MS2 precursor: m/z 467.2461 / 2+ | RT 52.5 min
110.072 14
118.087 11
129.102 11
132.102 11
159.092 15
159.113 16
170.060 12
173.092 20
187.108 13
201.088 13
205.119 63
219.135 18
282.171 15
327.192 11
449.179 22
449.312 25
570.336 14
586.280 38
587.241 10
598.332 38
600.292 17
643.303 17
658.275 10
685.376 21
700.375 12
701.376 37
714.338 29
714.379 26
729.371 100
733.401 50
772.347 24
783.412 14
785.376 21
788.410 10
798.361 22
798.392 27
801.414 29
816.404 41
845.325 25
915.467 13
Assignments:
ion	m/z
y(1) +V	118.087
y(2) +S	205.119
y(7)	733.401
b(2) +AE	201.088
b(6)	598.332
b(7) +M	729.371
b(8) +S	816.404
y(2)-18	187.108
b(8)-18	798.392
a(2)	173.092
a(6)	570.336
a(7)	701.376
a(8)	788.410
What it could be: {"AEGRALMSV": "99%"}
Formula: C38H68N12O13S
Intensity explained: 47%
Taxon: Homo sapiens
Order not fixed by the main ion series: A1-E2, G3-L6

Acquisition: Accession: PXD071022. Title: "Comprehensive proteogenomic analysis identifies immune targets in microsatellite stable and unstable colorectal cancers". Sample species: Homo sapiens. Recorded for this sample: material: primary tumor tissue (large intestine); clinical group: mucinous adenocarcinoma; extract: HLA class I peptides (W6/32 immunoprecipitation). Proteolytic digestion was not part of the sample preparation. MS used: Orbitrap Ascend.